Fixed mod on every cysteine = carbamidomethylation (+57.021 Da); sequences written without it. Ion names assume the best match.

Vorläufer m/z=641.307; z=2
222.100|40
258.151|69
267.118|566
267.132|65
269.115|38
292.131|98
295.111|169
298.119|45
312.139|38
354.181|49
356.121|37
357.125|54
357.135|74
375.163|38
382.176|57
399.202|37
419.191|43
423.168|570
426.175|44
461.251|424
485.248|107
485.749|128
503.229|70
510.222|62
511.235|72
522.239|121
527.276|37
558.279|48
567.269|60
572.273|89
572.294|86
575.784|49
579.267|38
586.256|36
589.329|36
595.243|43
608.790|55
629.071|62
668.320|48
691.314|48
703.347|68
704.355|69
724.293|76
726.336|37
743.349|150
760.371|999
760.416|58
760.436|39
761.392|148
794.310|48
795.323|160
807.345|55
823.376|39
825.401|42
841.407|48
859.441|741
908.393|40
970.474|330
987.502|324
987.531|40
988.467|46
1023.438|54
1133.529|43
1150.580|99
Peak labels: 461.251 y3 +WQK; 703.347 y5 +NQ; 760.371 y6 +G; 859.441 y7 +V; 987.502 y8 +Q; 1150.580 y9 +Y; 575.784 y9^2; 295.111 b2 +MY; 423.168 b3 +Q; 522.239 b4 +V; 579.267 b5 +G; 572.273 y4-17; 743.349 y6-17; 970.474 y8-17; 485.749 y8-17^2; 1133.529 y9-17; 567.269 y9-17^2; 267.118 a2; 292.131 int. YQ; 399.202 int. QVGN
Best match: MYQVGNQWQK, high
PTMs: none
Matched intensity: 67%
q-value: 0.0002
Order taken from the database: N6-Q7, W8-K10

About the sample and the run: Digestion: trypsin. Instrument | timsTOF Pro.